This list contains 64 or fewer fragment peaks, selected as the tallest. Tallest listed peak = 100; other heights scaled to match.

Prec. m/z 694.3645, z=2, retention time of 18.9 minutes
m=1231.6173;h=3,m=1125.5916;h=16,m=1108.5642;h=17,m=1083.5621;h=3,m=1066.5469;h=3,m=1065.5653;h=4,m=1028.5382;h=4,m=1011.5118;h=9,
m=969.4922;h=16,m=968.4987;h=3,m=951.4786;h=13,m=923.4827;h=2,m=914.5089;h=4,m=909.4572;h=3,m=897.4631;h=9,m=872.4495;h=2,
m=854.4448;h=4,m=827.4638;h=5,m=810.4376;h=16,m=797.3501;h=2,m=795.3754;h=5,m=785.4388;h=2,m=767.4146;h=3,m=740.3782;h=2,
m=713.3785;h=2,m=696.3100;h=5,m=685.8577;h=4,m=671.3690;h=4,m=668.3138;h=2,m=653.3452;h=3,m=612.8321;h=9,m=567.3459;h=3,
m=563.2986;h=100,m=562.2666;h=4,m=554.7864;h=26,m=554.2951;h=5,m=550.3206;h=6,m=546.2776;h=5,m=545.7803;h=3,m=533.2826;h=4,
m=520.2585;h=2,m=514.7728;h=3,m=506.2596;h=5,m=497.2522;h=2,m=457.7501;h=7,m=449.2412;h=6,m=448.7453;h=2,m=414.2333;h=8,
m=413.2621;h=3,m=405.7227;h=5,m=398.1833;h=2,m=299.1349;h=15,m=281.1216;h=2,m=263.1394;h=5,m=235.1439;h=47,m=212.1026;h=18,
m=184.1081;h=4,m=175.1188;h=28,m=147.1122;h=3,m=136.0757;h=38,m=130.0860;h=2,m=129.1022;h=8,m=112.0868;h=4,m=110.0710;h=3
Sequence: YVPNSPYHVRR
Estimated probability: 99%
Modifications: none
Precursor error: -0.9 ppm
Neutral mass: 1386.714 Da
Order taken from the database: P6-Y7, H8-R10
Matched peaks:
imm. H 110.07
imm. R-NH3 112.09
imm. Y 136.08
y1 175.12
int. PN-CO 184.11
int. PN 212.10
a2 235.14
b2 263.14
int. PNS-H2O 281.12
int. PNS 299.13
int. PYH 398.18
y6-NH3++ 405.72
y3-NH3 413.26
y6++ 414.23
y7-H2O++ 448.75
y7-NH3++ 449.24
y7++ 457.75
int. PYHV 497.25
y8-NH3++ 506.26
y8++ 514.77
b9-H2O++ 520.26
y4-NH3 550.32
y9-H2O++ 554.30
y9-NH3++ 554.79
y9++ 563.30
y4 567.35
y10++ 612.83
p-NH3++ 685.86
int. PNSPYH 696.31
y5-NH3 713.38
y6-NH3 810.44
y6 827.46
y7-NH3 897.46
y8-NH3 1011.51
y8 1028.54
y9-NH3 1108.56
y9 1125.59

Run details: Recorded for this sample: run type: standard. Ion dissociation was performed by HCD. Material: synthetic peptides.